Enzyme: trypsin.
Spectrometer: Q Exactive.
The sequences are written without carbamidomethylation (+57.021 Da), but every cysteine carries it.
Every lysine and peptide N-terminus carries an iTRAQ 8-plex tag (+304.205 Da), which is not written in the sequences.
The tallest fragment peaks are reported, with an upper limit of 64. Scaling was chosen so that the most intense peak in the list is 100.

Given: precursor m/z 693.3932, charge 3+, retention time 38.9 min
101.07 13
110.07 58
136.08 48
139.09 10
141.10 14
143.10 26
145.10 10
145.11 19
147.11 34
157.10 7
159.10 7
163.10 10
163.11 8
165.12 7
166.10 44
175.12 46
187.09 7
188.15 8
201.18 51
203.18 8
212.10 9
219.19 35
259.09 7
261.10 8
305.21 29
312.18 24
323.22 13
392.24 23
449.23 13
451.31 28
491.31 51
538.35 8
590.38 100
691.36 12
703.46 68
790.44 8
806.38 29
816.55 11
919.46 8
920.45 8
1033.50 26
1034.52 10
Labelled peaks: 101.07 is Q immonium; 110.07 is H immonium; 175.12 is y1; 305.21 is whole tag; 312.18 is y2; 392.24 is b1; 449.23 is y3; 491.31 is b2; 590.38 is b3; 691.36 is y5; 703.46 is b4; 806.38 is y6; 816.55 is b5; 919.46 is y7; 1033.50 is y8
Rank 1: SVVIITQNIDELHHR (0.99)
Mods: only the fixed ones
Chemical formula: C84[13C]7H152N27[15N]O27
Calculated mass: 2077.1587 Da
Matched intensity: 53%
Cleavages seen: 12 of 14
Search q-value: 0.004
Protein: NAD-dependent protein deacetylase sirtuin-5 (sirt5, A0A7H0XMB4)
Location: 95-109
Observed mass: 2077.158 Da